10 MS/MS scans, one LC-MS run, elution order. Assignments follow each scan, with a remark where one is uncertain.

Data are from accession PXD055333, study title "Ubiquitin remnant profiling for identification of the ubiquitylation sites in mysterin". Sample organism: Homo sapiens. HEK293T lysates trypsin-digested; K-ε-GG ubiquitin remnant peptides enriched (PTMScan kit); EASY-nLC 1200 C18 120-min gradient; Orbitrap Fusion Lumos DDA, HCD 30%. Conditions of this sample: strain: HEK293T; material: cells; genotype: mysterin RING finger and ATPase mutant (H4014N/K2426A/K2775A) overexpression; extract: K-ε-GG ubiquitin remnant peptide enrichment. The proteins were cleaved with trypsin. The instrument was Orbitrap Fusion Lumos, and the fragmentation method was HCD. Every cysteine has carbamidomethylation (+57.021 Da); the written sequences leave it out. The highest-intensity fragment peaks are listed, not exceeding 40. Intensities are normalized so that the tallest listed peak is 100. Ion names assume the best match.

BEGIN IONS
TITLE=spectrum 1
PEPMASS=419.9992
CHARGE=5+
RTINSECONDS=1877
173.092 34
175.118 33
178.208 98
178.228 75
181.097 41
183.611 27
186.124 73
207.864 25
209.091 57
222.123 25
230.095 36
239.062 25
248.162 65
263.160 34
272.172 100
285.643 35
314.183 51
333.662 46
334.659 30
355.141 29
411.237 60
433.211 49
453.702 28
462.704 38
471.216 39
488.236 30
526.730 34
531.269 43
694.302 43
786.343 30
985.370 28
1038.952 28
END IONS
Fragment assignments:
ion	m/z
y2	248.162
b2	186.124
b3	314.183
b4	411.237
b6 2+	334.659
y4-NH3	488.236
y12-NH3 2+	786.343
int PPC	355.141
Interpretation: GKQPPCPK[GG]CGHETQETK (90%)
Formula: C85H138N28O30S2
Mass error: +1.0 ppm
Order taken from the database: G1-K2, P5-C6, P7-E15, T16-K17

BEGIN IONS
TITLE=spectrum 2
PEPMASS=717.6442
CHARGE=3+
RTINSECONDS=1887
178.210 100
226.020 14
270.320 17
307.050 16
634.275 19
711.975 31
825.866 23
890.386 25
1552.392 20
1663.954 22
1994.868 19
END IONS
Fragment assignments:
ion	m/z
y6	634.275
y16 2+	825.866
y17 2+	890.386
precursor-NH3 3+	711.975
Interpretation: EK[GG]EGSRGEEDTGQEEGGSR (60%); alternatively something unlisted (40%)

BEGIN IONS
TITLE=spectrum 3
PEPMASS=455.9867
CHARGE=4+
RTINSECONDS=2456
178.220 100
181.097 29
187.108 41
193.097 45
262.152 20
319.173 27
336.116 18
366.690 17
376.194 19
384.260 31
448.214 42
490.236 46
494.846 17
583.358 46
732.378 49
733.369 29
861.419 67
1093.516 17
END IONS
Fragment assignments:
ion	m/z
y2	262.152
y3	376.194
y4	490.236
y5	732.378
y5 2+	366.690
y6	861.419
b4	384.260
b7	583.358
int GYD	336.116
Interpretation: KALAAAGYDVEK[GG]NNSR (90%)
Formula: C76H125N25O27
Mass error: +0.0 ppm
Order taken from the database: K1-A4, A5-G7, Y8-V10, S15-R16

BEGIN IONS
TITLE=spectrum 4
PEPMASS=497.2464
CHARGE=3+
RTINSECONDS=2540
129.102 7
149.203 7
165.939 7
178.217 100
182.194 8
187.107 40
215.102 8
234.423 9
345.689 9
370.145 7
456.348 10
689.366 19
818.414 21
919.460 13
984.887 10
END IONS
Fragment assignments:
ion	m/z
y5	689.366
y6	818.414
y7	919.460
b2	215.102
a2	187.107
Interpretation: DVAGLDTEGSK[GG]QR (90%)
Formula: C59H100N20O25
Mass error: +0.4 ppm
Order taken from the database: D1-V2, A3-D6, G9-R13

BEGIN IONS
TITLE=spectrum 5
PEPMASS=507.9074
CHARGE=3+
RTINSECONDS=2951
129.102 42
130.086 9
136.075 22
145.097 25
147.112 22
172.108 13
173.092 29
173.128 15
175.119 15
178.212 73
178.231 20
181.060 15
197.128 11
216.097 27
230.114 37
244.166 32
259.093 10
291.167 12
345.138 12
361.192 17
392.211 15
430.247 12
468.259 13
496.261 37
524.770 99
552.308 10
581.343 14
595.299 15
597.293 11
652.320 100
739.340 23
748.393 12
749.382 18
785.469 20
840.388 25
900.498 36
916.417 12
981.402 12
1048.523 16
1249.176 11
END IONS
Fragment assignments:
ion	m/z
y1	175.119
y4	595.299
y5	652.320
y8	1048.523
y8 2+	524.770
b2	216.097
b3	345.138
Interpretation: SQEEPGK[GG]GSFWR (99%)
Formula: C66H96N20O22
Mass error: -0.3 ppm
Order taken from the database: S1-Q2, P5-K7, S9-W11

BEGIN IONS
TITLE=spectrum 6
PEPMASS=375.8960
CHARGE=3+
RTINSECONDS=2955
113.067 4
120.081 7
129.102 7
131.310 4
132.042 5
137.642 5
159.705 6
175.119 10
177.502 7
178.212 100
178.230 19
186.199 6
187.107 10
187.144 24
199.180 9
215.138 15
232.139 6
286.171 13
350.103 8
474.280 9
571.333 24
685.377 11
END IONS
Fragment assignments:
ion	m/z
y1	175.119
y2	232.139
y3	474.280
y4	571.333
y4 2+	286.171
y5	685.377
b2	215.138
a2	187.144
Interpretation: LTLLNPK[GG]GR (99%)
Formula: C49H88N16O14
Mass error: -0.4 ppm
Order taken from the database: L1-T2

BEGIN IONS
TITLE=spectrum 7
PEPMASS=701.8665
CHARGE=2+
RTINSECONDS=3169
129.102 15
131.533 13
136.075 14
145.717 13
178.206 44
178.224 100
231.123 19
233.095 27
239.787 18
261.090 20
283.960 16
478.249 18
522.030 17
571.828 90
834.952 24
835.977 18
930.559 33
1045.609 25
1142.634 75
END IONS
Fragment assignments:
ion	m/z
y7	930.559
y8	1045.609
y9	1142.634
y9 2+	571.828
b2	261.090
y1-H2O	129.102
a2	233.095
Interpretation: MEPDETVK[GG]VLK (85%); alternatively something unlisted (15%)
Formula: C60H103N15O21S
Mass error: +0.8 ppm
Order taken from the database: M1-E2, E5-K11

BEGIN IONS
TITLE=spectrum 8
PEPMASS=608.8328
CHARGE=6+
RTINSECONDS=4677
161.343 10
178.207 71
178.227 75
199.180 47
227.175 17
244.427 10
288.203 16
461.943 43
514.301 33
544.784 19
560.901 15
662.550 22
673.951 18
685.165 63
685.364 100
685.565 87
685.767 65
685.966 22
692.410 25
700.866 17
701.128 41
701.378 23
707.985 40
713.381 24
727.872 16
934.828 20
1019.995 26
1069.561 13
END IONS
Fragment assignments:
ion	m/z
y2	288.203
y4	514.301
y11 2+	692.410
y11 3+	461.943
y18 2+	1069.561
y18 3+	713.381
b2	227.175
a2	199.180
Interpretation: IIIK[GG]EHPVIESHPDNALEDLRLDKPFPELR (60%); alternatively something unlisted (40%)

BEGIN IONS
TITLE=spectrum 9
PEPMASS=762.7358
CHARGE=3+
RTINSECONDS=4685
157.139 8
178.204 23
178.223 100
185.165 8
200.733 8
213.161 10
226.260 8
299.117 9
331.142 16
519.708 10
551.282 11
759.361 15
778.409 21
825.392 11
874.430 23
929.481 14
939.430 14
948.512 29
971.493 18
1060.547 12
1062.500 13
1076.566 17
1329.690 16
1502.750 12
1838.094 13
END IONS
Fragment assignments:
ion	m/z
y4	551.282
y6	778.409
y8	948.512
y9	1076.566
y12	1329.690
b3	331.142
Interpretation: AVCVLK[GG]GDGPVQGIINFEQK (90%)
Formula: C100H164N28O31S
Mass error: +0.8 ppm
Order taken from the database: A1-C3, V4-D8, G9-V11, G13-I14, I15-N16, F17-K20

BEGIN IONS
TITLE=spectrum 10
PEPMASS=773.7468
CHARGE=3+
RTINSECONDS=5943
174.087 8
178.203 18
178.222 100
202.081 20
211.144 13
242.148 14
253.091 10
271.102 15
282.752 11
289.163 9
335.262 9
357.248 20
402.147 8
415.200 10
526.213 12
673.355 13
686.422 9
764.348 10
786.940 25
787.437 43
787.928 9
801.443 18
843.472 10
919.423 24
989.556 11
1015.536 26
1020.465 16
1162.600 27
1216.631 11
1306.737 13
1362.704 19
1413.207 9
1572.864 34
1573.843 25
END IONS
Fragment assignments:
ion	m/z
y3	357.248
y5	686.422
y6	801.443
y8	1015.536
y9	1162.600
y11	1362.704
y13	1572.864
y13 2+	786.940
y14 2+	843.472
b2	202.081
y11-NH3 2+	673.355
b3-H2O	271.102
b4-H2O	402.147
a2	174.087
int LP	211.144
y13 2+ M+1	787.437
Interpretation: NSSMLTLPLSLFDVDSK[GG]PLK (90%)
Formula: C103H171N25O33S
Mass error: -0.3 ppm
Order taken from the database: N1-S2, S3-T6, P8-L9, S10-L11, D13-V14, S16-K17, P18-K20